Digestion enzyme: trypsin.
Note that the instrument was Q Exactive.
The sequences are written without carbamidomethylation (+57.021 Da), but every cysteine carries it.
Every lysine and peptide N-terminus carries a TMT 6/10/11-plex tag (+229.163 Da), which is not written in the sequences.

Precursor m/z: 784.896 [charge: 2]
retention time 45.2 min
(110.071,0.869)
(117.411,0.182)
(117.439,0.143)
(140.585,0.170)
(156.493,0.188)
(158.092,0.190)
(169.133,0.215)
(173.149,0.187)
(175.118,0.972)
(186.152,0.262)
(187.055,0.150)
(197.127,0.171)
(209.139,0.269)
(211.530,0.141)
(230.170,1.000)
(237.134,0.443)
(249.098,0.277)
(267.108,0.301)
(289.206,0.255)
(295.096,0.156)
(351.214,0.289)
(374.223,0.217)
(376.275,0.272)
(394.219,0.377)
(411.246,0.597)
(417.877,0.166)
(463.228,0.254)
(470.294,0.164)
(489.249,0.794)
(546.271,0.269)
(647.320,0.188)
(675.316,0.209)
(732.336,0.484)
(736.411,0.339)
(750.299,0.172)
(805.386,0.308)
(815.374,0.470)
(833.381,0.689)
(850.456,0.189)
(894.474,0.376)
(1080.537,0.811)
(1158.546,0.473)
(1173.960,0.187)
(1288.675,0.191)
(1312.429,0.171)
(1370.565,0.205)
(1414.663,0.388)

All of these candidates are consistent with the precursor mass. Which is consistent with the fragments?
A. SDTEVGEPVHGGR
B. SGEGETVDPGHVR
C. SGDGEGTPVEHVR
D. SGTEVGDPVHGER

Chosen: C (SGDGEGTPVEHVR). Tally of matched b and y ions: 1 for A, 4 for B, 12 for C and 2 for D.

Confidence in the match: 0.99
Assignments:
| m/z | ion |
|---|---|
| 110.071 | Imm-H |
| 158.092 | y1-17 |
| 169.133 | int(PV-28) |
| 175.118 | y1 |
| 197.127 | int(PV) |
| 209.139 | int(HV-28) |
| 230.170 | intact tag |
| 237.134 | int(HV) |
| 249.098 | int(EH-18) |
| 267.108 | int(EH) |
| 289.206 | a1 |
| 374.223 | b2 |
| 394.219 | y3-17 |
| 411.246 | y3 |
| 463.228 | int(PVEH) |
| 489.249 | b3 |
| 546.271 | b4 |
| 647.320 | a5 |
| 675.316 | b5 |
| 732.336 | b6 |
| 736.411 | y6 |
| 805.386 | a7 |
| 815.374 | b7-18 |
| 833.381 | b7 |
| 894.474 | y8 |
| 1080.537 | y10 |
| 1158.546 | b10 |